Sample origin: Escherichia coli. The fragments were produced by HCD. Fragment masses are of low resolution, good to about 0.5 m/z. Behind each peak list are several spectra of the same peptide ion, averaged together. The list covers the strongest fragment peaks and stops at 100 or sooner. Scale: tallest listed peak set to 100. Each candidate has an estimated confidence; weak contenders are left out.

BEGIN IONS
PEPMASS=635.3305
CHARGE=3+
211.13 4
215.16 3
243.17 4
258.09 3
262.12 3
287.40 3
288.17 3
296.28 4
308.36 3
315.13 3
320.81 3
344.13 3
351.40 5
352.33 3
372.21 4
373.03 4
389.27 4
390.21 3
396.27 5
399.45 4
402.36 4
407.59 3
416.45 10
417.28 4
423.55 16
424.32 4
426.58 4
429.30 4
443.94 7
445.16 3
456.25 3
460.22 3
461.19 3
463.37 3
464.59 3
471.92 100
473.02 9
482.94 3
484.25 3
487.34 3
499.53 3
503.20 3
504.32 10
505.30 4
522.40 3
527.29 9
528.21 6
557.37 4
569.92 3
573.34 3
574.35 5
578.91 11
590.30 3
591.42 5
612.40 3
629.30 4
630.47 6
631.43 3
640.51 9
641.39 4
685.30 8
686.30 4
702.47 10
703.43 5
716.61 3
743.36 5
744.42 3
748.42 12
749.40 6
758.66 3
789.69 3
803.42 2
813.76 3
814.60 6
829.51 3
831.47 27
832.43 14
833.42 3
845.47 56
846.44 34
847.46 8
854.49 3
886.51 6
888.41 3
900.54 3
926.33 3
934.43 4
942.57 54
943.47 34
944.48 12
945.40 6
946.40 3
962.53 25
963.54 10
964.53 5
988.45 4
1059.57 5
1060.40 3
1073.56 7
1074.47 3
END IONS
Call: KLAFNQEMPPLMSIER
Assignment confidence: very high, 99%
Modifications: none; Elemental formula: C84H138N22O24S2; Theoretical neutral mass: 1902.9696 Da; Bonds covered: 7 of 15; Source protein: Inner membrane protein YpjD (ypjD, P64432)
What each peak is:
471.92: y8(2+)
845.47: y7
942.57: y8
943.47: y8 13C
846.44: y7 13C
831.47: b7
962.53: b8
423.55: y7(2+)
832.43: b7 13C
748.42: y6
578.91: b10(2+)
504.32: y4
416.45: b7(2+)
963.54: b8 13C
702.47: b6
1073.56: y9
749.40: y6 13C
703.43: b6 13C
574.35: b5
1059.57: b9
296.28: b3-17
557.37: b5-17
505.30: y4 13C
1060.40: b9 13C
1074.47: y9 13C